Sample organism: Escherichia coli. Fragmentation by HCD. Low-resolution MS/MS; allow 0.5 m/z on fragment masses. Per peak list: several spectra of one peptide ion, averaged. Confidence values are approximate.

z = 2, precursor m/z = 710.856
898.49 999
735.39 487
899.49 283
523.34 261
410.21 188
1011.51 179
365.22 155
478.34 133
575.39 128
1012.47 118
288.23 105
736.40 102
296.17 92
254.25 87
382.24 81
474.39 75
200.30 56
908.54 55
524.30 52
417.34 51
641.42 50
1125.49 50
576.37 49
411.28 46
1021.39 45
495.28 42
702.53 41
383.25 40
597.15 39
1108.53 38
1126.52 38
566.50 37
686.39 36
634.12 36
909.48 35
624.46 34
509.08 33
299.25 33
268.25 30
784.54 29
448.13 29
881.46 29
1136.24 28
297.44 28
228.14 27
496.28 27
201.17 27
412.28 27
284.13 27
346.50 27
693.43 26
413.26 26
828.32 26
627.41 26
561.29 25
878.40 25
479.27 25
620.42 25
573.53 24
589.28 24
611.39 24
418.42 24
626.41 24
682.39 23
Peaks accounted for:
m/z 288.23: y2 +LR
m/z 474.39: y3 +W
m/z 575.39: y4 +T
m/z 735.39: y5 +C[Carbamidomethyl]
m/z 898.49: y6 +Y
m/z 1011.51: y7 +I
m/z 1125.49: y8 +N
m/z 296.17: b3 +Q[Gln->pyro-Glu]IA
m/z 410.21: b4 +N
m/z 523.34: b5 +I
m/z 686.39: b6 +Y
m/z 881.46: y6-NH3
m/z 1108.53: y8-NH3
m/z 828.32: b7-H2O
m/z 268.25: a3
m/z 382.24: a4
m/z 495.28: a5
m/z 411.28: b4 13C
m/z 524.30: b5 13C
m/z 576.37: y4 13C
m/z 736.40: y5 13C
m/z 899.49: y6 13C
m/z 1012.47: y7 13C
m/z 1126.52: y8 13C
First choice: Q[Gln->pyro-Glu]IANIYC[Carbamidomethyl]TWLR
Confidence: 0.99
Theoretical neutral mass: 1419.6969 Da